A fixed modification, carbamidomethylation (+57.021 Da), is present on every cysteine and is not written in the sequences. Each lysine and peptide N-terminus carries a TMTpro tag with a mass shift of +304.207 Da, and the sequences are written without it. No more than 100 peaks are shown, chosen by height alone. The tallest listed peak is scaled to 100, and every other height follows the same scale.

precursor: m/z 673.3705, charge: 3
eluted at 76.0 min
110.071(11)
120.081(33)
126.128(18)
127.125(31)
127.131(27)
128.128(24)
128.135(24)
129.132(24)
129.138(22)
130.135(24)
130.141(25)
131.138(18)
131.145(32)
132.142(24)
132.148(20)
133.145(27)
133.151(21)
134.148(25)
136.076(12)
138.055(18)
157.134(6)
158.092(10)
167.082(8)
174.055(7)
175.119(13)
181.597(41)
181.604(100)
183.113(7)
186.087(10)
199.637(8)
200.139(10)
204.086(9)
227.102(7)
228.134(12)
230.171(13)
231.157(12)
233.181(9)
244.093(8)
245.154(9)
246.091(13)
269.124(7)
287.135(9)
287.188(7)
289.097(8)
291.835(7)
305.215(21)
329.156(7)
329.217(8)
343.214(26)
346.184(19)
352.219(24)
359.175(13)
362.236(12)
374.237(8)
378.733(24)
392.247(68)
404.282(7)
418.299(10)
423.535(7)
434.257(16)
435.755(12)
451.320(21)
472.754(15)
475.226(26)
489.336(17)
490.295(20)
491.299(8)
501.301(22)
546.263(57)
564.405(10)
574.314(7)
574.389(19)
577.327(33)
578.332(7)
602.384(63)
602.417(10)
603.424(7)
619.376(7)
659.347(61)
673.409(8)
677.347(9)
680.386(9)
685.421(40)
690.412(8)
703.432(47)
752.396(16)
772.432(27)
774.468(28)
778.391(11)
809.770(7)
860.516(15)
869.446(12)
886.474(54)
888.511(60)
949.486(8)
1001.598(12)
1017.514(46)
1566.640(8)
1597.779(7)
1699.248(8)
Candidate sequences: {"SPLTANLMNLLAENGR": 0.99}
Elemental formula: C80[13C]7H149N23[15N]2O27S | Theoretical neutral mass: 2017.0951 Da | Matched intensity: 60% | From protein: ATP synthase peripheral stalk subunit OSCP, mitochondrial (Atp5po, Q9DB20) | Protein's organism: Mus musculus | Peptide ends: one end was not made by the enzyme | Residues the ladder does not order: P2-L3, N14-G15
Ions assigned: 126.128: reporter ion, 127.125: reporter ion, 127.131: reporter ion, 128.128: reporter ion, 128.135: reporter ion, 129.132: reporter ion, 129.138: reporter ion, 130.135: reporter ion, 130.141: reporter ion, 131.138: reporter ion, 131.145: reporter ion, 132.142: reporter ion, 132.148: reporter ion, 133.145: reporter ion, 133.151: reporter ion, 134.148: reporter ion, 158.092: y1-NH3+, 175.119: y1+, 186.087: int(AN), 200.139: int(NL-CO), 228.134: int(NL), 244.093: int(EN), 246.091: int(MN), 269.124: int(TAN-H2O), 287.135: int(TAN), 305.215: whole tag, 329.156: y3-NH3+, 346.184: y3+, 359.175: int(NLM), 392.247: b1+, 475.226: y4+, 546.263: y5+, 574.389: a3+, 602.384: b3+, 659.347: y6+, 685.421: b4-H2O+, 703.432: b4+, 772.432: y7+, 774.468: b5+, 860.516: a6+, 869.446: y8-NH3+, 886.474: y8+, 888.511: b6+, 1001.598: b7+, 1017.514: y9+

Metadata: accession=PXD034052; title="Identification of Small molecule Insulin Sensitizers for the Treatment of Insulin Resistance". The sample analysed here came from Mus musculus. The sample: multiplex: pooled TMTpro-16plex channels of mixed experimental conditions. The digestion used trypsin. Fragmentation by HCD; spectra measured on Orbitrap Eclipse.